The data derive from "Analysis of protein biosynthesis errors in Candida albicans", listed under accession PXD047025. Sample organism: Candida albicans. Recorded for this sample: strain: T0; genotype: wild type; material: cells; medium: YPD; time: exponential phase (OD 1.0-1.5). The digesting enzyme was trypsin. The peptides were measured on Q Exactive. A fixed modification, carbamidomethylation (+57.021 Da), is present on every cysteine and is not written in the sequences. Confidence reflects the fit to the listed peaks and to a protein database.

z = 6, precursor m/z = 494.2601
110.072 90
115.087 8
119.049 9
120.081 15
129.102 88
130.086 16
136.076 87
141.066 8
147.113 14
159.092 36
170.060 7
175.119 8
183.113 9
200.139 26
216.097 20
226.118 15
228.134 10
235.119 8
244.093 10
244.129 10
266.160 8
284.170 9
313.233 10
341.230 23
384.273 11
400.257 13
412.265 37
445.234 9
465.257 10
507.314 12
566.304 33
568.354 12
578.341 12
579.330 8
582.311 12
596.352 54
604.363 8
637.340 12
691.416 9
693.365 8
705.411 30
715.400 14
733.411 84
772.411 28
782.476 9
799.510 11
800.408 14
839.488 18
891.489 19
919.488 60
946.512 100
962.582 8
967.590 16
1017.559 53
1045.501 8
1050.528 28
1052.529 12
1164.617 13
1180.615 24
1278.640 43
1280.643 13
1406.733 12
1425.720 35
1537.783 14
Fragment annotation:
- 147.113: y1
- 284.170: y2
- 693.365: y7
- 946.512: y9
- 1017.559: y10
- 1180.615: y11
- 1425.720: y14
- 341.230: b3
- 412.265: b4
- 596.352: b6
- 733.411: b7
- 919.488: b8
- 129.102: y1-H2O
- 130.086: y1-NH3
- 266.160: y2-H2O
- 465.257: y9-NH3(2+)
- 578.341: b6-H2O
- 579.330: b6-NH3
- 715.400: b7-H2O
- 313.233: a3
- 384.273: a4
- 568.354: a6
- 705.411: a7
- 891.489: a8
- 216.097: SAG internal
- 226.118: AGP internal
- 235.119: PH internal
- 244.129: DK internal
- 566.304: PRPSAG internal
- 110.072: Imm-H
- 136.076: Imm-Y
- 159.092: Imm-W
Proposed sequence: RLAAPSHWM[Oxidation]LDKLSGTYAPRPSAGPHK
Probability: 0.90
Next best: -
Chemical formula: C132H206N40O36S
Monoisotopic mass: 2959.5239 Da
Intensity explained: 71%
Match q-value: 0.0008
Observed mass: 2959.517 Da